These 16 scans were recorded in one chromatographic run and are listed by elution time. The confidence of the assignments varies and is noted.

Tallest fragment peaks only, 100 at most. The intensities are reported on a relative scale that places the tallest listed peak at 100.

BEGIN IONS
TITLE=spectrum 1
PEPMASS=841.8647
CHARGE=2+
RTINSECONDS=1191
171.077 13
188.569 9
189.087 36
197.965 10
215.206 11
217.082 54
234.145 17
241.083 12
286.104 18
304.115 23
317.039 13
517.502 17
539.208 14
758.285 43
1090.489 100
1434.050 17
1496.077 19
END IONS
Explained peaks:
- 234.15: y2 +SK
- 1090.49: y10
- 217.08: b2 +SE
- 304.12: b3 +S
- 286.10: b3-H2O
- 189.09: a2
Interpretation: SESSTTPTGEEEDVSK (90%)
From protein: Protein vip1 (MMYC01_209244, A0A175VS59)

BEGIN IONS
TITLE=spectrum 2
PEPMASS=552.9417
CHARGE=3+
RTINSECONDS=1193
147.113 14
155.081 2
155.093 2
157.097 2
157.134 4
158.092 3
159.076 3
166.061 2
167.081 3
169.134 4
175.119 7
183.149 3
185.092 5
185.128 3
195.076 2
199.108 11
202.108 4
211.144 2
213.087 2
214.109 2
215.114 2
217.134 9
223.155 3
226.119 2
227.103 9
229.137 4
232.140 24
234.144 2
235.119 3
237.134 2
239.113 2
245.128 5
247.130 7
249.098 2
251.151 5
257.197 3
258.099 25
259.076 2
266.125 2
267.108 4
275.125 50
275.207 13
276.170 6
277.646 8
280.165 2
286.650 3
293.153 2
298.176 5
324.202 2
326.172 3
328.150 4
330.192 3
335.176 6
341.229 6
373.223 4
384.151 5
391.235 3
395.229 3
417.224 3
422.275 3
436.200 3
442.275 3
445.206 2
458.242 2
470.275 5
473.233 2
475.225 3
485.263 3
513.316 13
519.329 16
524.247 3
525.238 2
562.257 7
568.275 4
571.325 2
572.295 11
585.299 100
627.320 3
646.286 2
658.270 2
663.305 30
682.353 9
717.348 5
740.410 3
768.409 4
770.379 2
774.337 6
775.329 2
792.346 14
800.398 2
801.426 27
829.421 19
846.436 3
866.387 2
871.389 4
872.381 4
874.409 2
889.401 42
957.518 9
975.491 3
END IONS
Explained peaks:
- 175.12: y1 +R
- 232.14: y2 +G
- 475.23: y4 +QD
- 562.26: y5 +S
- 663.31: y6 +T
- 792.35: y7 +E
- 889.40: y8 +P
- 445.21: y8 2+
- 275.13: b2 +HH
- 485.26: b4 +PL
- 572.30: b5 +S
- 286.65: b5 2+
- 335.18: b6 2+ +P
- 768.41: b7 +V
- 158.09: y1-NH3
- 215.11: y2-NH3
- 774.34: y7-H2O
- 871.39: y8-H2O
- 872.38: y8-NH3
- 436.20: y8-H2O 2+
- 277.65: b5-H2O 2+
- 326.17: b6-H2O 2+
- 247.13: a2
- 280.17: internal-PLS-H2O
- 298.18: internal-PLS
- 328.15: internal-PET
- 395.23: internal-PLSP
- 658.27: internal-PETSQD
Interpretation: HHPLSPVPETSQDGR (99%)

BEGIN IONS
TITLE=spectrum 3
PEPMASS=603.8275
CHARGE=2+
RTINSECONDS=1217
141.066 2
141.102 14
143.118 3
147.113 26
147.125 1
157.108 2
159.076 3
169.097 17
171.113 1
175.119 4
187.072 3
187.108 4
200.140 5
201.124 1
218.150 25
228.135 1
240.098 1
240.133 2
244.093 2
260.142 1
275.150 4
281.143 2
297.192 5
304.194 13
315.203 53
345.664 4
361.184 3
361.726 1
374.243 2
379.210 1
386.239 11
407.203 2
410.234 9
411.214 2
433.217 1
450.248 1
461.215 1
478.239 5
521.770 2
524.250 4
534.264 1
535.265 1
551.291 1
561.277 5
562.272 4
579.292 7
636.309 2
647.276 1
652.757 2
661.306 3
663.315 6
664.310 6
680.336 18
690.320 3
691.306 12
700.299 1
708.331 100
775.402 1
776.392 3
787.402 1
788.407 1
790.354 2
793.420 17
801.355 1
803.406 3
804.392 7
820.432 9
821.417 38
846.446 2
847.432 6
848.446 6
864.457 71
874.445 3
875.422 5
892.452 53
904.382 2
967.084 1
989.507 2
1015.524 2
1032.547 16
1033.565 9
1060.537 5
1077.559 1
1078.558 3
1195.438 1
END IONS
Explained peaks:
- 147.11: y1 +K
- 218.15: y2 +A
- 315.20: y3 +P
- 386.24: y4 +A
- 407.20: b3 +RYS
- 478.24: b4 +A
- 579.29: b5 +T
- 708.33: b6 +E
- 821.42: b7 +I
- 411.21: b7 2+
- 892.45: b8 +A
- 989.51: b9 +P
- 1060.54: b10 +A
- 200.14: y2-H2O
- 201.12: y2-NH3
- 297.19: y3-H2O
- 1032.55: y10-H2O
- 461.22: b4-NH3
- 561.28: b5-H2O
- 281.14: b5-H2O 2+
- 690.32: b6-H2O
- 691.31: b6-NH3
- 345.66: b6-H2O 2+
- 803.41: b7-H2O
- 804.39: b7-NH3
- 874.45: b8-H2O
- 875.42: b8-NH3
- 521.77: b10-H2O 2+
- 379.21: a3
- 450.25: a4
- 551.29: a5
- 680.34: a6
- 793.42: a7
- 864.46: a8
- 141.07: internal-SA-H2O
- 141.10: internal-AP-CO
- 159.08: internal-SA
- 169.10: internal-AP
- 240.13: internal-APA
Interpretation: RYSATEIAPAK (99%)
From protein: Large ribosomal subunit protein uL22 (MMYC01_204775, A0A175W5M6)

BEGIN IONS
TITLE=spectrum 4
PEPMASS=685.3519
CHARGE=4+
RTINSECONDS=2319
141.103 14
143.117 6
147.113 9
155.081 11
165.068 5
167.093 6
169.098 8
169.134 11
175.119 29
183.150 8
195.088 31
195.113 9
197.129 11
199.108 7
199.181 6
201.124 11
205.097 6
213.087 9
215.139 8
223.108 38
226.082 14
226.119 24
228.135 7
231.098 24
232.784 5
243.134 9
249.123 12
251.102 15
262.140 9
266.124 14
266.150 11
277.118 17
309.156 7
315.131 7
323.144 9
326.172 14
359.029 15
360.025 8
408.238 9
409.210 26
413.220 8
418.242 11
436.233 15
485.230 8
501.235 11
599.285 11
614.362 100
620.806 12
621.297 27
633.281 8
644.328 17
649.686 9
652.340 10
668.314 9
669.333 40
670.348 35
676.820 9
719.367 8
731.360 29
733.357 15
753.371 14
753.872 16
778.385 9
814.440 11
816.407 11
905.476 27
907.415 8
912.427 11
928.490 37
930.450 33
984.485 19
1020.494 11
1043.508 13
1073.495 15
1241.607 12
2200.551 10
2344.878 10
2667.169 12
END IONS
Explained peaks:
- 175.12: y1 +R
- 418.24: y4 +TAA
- 614.36: y6 +PV
- 814.44: y8 +EA
- 928.49: y9 +N
- 195.09: b2 +GH
- 266.12: b3 +A
- 323.14: b4 +G
- 436.23: b5 +L
- 599.29: b6 +Y
- 912.43: b9 +SPE
- 620.81: b12 2+ +KEA
- 669.33: b13 2+ +P
- 753.37: b15 2+ +PA
- 668.31: b7-H2O
- 167.09: a2
- 408.24: a5
- 266.15: internal-APP
- 315.13: internal-NEA
- 413.22: internal-PPAF
- 753.87: b15 2+ M+1
Interpretation: GHAGLYSPEKEAPPAFGVNEAPVTAAR via the M+2 peak (99%)
From protein: Amino-acid permease inda1 (MMYC01_206330, A0A175W048)

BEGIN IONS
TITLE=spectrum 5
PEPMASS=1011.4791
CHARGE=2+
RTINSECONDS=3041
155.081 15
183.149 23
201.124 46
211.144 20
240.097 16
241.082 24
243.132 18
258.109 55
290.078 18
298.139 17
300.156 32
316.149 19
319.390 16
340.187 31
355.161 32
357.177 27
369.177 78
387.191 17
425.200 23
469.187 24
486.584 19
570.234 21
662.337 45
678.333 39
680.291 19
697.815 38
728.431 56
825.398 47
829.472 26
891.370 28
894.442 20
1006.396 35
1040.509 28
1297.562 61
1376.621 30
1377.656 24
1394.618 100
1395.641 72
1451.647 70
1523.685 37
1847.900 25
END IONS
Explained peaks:
- 662.34: y6
- 825.40: y7 +Y
- 1297.56: y11
- 1394.62: y12 +P
- 697.82: y12 2+
- 1451.65: y13 +G
- 300.16: b3 +ADL
- 387.19: b4 +S
- 1376.62: y12-H2O
- 369.18: b4-H2O
- 298.14: internal-DLS-H2O
- 316.15: internal-DLS
- 469.19: internal-PPC(+57.02)N
- 570.23: internal-PPC(+57.02)NT
Interpretation: ADLSLAGPPC(+57.02)NTYGTDLEK (90%)
From protein: Probable alpha/beta-glucosidase agdC (MMYC01_206961, A0A175VXC6)

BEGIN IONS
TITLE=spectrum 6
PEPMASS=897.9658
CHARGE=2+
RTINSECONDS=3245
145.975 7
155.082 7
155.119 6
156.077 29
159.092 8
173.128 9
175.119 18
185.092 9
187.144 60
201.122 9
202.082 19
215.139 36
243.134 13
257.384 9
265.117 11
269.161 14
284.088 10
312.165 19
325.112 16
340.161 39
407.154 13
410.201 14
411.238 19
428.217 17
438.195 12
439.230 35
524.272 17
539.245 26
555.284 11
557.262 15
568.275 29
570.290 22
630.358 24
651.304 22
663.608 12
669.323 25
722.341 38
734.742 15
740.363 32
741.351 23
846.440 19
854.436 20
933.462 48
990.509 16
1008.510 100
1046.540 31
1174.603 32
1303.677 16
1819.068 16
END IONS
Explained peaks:
- 156.08: y1 +H
- 269.16: y2 +L
- 570.29: y5 +ETA
- 854.44: y9
- 1008.51: y11 +PG
- 215.14: b2 +TL
- 990.51: y11-H2O
- 557.26: b6-H2O
- 187.14: a2
- 340.16: internal-PGGGA
- 439.23: internal-PGGGAV
Interpretation: TLESGSIVPGGGAVETALH (90%)
From protein: T-complex protein 1 subunit alpha (MMYC01_207172, A0A175VZS3)

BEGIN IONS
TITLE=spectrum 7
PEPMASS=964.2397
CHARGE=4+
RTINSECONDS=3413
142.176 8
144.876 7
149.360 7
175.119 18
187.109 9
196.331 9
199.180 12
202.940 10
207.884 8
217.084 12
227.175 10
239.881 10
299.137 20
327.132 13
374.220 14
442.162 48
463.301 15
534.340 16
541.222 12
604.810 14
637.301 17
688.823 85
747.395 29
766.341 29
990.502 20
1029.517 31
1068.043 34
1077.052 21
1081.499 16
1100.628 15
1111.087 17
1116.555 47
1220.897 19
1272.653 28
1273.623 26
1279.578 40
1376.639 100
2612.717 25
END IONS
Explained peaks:
- 175.12: y1 +R
- 637.30: y5
- 766.34: y6 +E
- 1279.58: y11
- 1376.64: y12 +P
- 688.82: y12 2+
- 227.18: b2 +LI
- 463.30: b4 +VH
- 534.34: b5 +A
- 990.50: b19 2+
- 199.18: a2
- 217.08: internal-SE
Interpretation: LIVHAISEHVEQAGVHSGDATLVLPPTSLDETTMER via the M+1 peak (90%)
From protein: Carbamoyl phosphate synthase arginine-specific large chain, mitochondrial (MMYC01_200506, A0A175WGX2)

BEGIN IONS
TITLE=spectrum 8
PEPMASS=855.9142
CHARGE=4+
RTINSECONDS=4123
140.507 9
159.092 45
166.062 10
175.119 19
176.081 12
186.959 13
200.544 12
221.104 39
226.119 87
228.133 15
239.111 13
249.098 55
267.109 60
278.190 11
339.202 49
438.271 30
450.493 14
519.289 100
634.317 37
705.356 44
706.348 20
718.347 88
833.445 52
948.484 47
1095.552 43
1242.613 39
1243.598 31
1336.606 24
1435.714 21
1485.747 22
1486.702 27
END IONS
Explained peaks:
- 175.12: y1 +R
- 519.29: y5
- 634.32: y6 +D
- 705.36: y7 +A
- 833.45: y8 +K
- 948.48: y9 +D
- 1095.55: y10 +F
- 1242.61: y11 +F
- 267.11: b2 +EH
- 249.10: b2-H2O
- 239.11: a2
- 226.12: internal-PQ
- 228.13: internal-NL
- 339.20: internal-PQL
- 438.27: internal-PQLV
- 159.09: immonium W
Interpretation: EHPQLVWTVKEDDENLGWFFDKADGSVTR via the M+2 peak (85%)
From protein: Protein arg-6, mitochondrial (MMYC01_207292, A0A175VYM0)

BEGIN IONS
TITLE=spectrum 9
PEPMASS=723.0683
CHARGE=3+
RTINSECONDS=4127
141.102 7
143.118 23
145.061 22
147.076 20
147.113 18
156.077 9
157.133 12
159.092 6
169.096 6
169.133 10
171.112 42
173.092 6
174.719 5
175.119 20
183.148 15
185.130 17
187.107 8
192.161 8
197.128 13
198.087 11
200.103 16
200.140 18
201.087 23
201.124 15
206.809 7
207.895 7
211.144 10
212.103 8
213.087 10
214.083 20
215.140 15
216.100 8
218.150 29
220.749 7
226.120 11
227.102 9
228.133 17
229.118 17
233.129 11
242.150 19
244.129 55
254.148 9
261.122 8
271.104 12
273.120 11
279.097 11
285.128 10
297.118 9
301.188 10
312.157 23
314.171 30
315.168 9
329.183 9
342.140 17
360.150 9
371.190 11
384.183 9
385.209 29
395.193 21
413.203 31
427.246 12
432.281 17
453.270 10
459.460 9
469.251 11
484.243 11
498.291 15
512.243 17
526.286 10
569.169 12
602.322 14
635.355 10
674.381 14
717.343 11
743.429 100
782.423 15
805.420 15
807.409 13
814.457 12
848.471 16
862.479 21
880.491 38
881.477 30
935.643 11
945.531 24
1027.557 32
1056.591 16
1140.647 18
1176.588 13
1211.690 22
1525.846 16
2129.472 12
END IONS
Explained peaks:
- 147.11: y1 +K
- 218.15: y2 +A
- 432.28: y4 +TI
- 743.43: y7 +PVD
- 880.49: y8 +H
- 1211.69: y11 +AIF
- 171.11: b2 +LG
- 315.17: b4 +SG
- 1027.56: b12
- 1140.65: b13 +I
- 200.14: y2-H2O
- 201.12: y2-NH3
- 862.48: y8-H2O
- 384.18: b5-H2O
- 512.24: b7-H2O
- 143.12: a2
- 198.09: internal-GSA-H2O
- 216.10: internal-GSA
- 242.15: internal-AGI
- 273.12: internal-GSAG
- 312.16: internal-PVD
- 314.17: internal-IAE
- 329.18: internal-SAGI
- 371.19: internal-GIAE
- 385.21: internal-AELA
- 413.20: internal-PVDT
- 526.29: internal-PVDTI
Interpretation: LGSGSAGIAELAIFHPVDTIAK (90%)
From protein: Mitochondrial GTP/GDP carrier protein 1 (MMYC01_202009, A0A175WFE4)

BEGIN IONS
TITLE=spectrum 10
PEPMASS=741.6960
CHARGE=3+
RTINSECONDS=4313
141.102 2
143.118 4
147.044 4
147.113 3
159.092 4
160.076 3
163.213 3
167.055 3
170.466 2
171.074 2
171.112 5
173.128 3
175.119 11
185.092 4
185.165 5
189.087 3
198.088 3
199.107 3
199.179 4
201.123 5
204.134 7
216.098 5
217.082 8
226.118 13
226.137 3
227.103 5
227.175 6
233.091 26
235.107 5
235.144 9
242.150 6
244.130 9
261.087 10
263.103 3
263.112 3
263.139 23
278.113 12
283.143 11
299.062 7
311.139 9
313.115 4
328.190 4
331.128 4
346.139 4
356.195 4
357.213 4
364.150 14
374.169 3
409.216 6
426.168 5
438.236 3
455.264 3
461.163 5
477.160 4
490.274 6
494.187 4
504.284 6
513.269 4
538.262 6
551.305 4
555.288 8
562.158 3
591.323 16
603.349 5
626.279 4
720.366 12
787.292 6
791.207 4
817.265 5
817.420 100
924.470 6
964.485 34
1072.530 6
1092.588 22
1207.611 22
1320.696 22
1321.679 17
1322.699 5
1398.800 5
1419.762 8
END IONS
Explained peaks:
- 263.14: y2 +PF
- 490.27: y4 +AR
- 591.32: y5 +T
- 720.37: y6 +E
- 817.42: y7 +P
- 409.22: y7 2+
- 964.49: y8 +F
- 1092.59: y9 +K
- 1207.61: y10 +D
- 1320.70: y11 +L
- 1419.76: y12 +V
- 278.11: b2 +YN
- 494.19: b4 +TD
- 261.09: b2-NH3
- 477.16: b4-NH3
- 787.29: b6-NH3
- 189.09: internal-TD-CO
- 198.09: internal-NT-H2O
- 199.11: internal-PE-CO
- 216.10: internal-NT
- 217.08: internal-TD
- 227.10: internal-PE
- 235.11: internal-DF-CO
- 244.13: internal-DK
- 263.10: internal-DF
- 283.14: internal-FY-CO
- 311.14: internal-FY
- 346.14: internal-TDF-H2O
- 357.21: internal-LDK
- 364.15: internal-TDF
- 374.17: internal-FPE
- 426.17: internal-DFY
- 504.28: internal-LDKF
- 555.29: internal-PETAR
Interpretation: YNTDFYVLDKFPETARPF (99%)
From protein: Probable aspartate--tRNA ligase, cytoplasmic (MMYC01_206512, A0A175VYV2)

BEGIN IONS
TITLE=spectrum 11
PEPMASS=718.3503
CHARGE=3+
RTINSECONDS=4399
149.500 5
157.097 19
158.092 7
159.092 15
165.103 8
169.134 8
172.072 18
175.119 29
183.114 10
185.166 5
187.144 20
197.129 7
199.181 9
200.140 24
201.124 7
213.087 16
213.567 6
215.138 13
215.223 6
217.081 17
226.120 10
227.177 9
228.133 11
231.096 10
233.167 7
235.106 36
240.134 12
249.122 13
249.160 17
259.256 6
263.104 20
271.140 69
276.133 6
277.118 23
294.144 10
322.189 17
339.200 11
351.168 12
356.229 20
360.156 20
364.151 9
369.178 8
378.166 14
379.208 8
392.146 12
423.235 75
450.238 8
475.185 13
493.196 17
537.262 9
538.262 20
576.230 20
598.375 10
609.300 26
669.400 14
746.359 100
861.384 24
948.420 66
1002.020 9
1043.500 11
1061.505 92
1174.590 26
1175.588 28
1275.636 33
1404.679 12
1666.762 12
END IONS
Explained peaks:
- 175.12: y1 +R
- 322.19: y2 +F
- 423.24: y3 +T
- 538.26: y4 +D
- 609.30: y5 +A
- 746.36: y6 +H
- 861.38: y7 +D
- 948.42: y8 +S
- 1061.51: y9 +I
- 1174.59: y10 +I
- 1275.64: y11 +T
- 1404.68: y12 +E
- 1666.76: y14 +DF
- 157.10: b2 +VG
- 271.14: b3 +N
- 158.09: y1-NH3
- 1043.50: y9-H2O
- 172.07: internal-GN
- 183.11: internal-IS-H2O
- 187.14: internal-LT-CO
- 197.13: internal-LT-H2O
- 199.18: internal-II-CO
- 200.14: internal-NL-CO
- 201.12: internal-IS
- 213.09: internal-ET-H2O
- 215.14: internal-LT
- 217.08: internal-TD
- 227.18: internal-II
- 228.13: internal-NL
- 231.10: internal-ET
- 235.11: internal-DF-CO
- 249.12: internal-TF
- 263.10: internal-DF
- 277.12: internal-FE
- 360.16: internal-FET-H2O
- 364.15: internal-TDF
- 378.17: internal-FET
- 392.15: internal-DFE
- 493.20: internal-TDFE
- 1175.59: y10 M+1
Interpretation: VGNLTDFETIISDHADTFR via the M+2 peak (99%)
From protein: PCI domain-containing protein (MMYC01_207551, A0A175VYW7)

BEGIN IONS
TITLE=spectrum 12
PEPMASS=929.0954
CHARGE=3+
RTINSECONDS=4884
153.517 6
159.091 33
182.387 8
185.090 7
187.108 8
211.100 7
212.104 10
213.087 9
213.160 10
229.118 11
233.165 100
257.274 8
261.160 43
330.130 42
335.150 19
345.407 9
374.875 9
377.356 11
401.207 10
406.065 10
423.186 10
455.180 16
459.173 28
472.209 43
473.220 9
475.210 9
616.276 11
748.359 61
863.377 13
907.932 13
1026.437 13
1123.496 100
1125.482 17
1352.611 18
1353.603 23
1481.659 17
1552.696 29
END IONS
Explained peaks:
- 335.15: y2 +C(+57.02)R
- 472.21: y3 +H
- 748.36: y5 +YI
- 863.38: y6 +D
- 1026.44: y7 +Y
- 1123.50: y8 +P
- 1352.61: y10 +TQ
- 1481.66: y11 +E
- 1552.70: y12 +A
- 261.16: b2 +FI
- 455.18: y3-NH3
- 423.19: y6-H2O 2+
- 233.17: a2
- 213.16: internal-IV
- 229.12: internal-VE
- 330.13: internal-VDD
- 459.17: internal-DDVE
- 159.09: immonium W
- 1353.60: y10 M+1
Interpretation: FIVDDVELDWAETQPYDYIHC(+57.02)R via the M+1 peak (90%)
From protein: Malonyl-[acyl-carrier protein] O-methyltransferase 1 (MMYC01_204543, A0A175VW97)

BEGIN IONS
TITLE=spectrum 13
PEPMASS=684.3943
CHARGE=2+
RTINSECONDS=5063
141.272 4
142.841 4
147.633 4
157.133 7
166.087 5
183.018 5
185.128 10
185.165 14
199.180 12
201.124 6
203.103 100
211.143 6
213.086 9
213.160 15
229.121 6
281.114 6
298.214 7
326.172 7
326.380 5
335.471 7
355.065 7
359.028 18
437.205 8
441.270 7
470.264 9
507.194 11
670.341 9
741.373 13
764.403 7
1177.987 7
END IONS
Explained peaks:
- 203.10: y2 +PS
- 185.13: b2 +AL
- 298.21: b3 +I
- 741.37: b8
- 157.13: a2
- 185.17: internal-LV-CO
- 211.14: internal-IP
- 213.16: internal-LV
- 441.27: internal-ELVV
Interpretation: ALIADGAELVVIPS (65%)

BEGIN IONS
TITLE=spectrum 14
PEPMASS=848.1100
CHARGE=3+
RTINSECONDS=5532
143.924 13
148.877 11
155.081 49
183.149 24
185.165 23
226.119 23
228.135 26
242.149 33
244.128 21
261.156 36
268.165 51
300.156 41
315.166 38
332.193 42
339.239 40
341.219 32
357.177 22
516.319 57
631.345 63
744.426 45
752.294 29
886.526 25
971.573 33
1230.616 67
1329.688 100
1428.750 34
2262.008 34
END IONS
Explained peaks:
- 261.16: y2 +NK
- 332.19: y3 +A
- 631.35: y6 +GEI
- 744.43: y7 +I
- 315.17: b3 +ISN
- 244.13: y2-NH3
- 300.16: internal-IGE
- 341.22: internal-VIQ
Interpretation: ISNVDSQGSDQNIVIQVIGEIANK via the M+1 peak (60%)

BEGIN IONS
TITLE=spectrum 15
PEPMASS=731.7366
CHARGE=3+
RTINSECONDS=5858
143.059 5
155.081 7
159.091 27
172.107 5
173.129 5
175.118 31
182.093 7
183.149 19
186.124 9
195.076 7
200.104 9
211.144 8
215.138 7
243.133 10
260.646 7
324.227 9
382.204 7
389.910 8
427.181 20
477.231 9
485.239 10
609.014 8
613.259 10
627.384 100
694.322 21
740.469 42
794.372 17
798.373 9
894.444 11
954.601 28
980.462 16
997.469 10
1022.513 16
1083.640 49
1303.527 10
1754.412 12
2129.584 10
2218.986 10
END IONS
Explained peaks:
- 175.12: y1 +R
- 627.38: y5
- 740.47: y6 +L
- 954.60: y8 +TL
- 1083.64: y9 +E
- 200.10: b2 +QA
- 997.47: b9
- 182.09: b2-H2O
- 794.37: b8-NH3
- 172.11: a2
- 183.15: internal-LP-CO
- 186.12: internal-GK
- 211.14: internal-LP
- 215.14: internal-TL
- 243.13: internal-IE
- 324.23: internal-LLP
- 427.18: internal-PVDD
- 613.26: internal-PVDDW
- 159.09: immonium W
Interpretation: QAGKPVDDWIETLLPLLER (90%)
From protein: 6-phosphogluconate dehydrogenase, decarboxylating (MMYC01_202866, A0A175W9A6)

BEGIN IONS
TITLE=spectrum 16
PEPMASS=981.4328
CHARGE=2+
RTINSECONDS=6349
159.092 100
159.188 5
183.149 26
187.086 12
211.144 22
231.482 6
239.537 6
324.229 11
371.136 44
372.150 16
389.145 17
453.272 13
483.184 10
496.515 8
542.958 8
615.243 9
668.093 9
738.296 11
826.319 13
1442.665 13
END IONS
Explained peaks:
- 372.15: y3 +HES
- 615.24: y5 +DQ
- 1442.67: y12
- 389.15: b3 +DSW
- 483.18: y4-NH3
- 826.32: y7-NH3
- 371.14: b3-H2O
- 183.15: internal-PI-CO
- 211.14: internal-PI
- 324.23: internal-PII
- 453.27: internal-PIIE
- 159.09: immonium W
Interpretation: DSWMPIIEFLDDQHES (90%)
From protein: Septin spn4 (MMYC01_207861, A0A175VQ88)

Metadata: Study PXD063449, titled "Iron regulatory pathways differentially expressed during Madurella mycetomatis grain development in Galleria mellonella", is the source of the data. Species: Madurella mycetomatis. Madurella mycetomatis grain formation was studied in a Galleria mellonella larval infection model by transcriptomics. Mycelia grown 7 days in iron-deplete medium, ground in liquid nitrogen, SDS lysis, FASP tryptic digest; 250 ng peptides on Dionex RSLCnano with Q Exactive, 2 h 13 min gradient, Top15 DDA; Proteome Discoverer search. Conditions of this sample: strain: MM55; material: mycelia; treatment: iron limitation; time: 7 days; medium: iron-deplete yeast nitrogen base with glucose and glutamine, pH 6.5; extract: SDS lysate, FASP tryptic digest. Protease: trypsin. The spectra come from Q Exactive, and fragmentation was by HCD.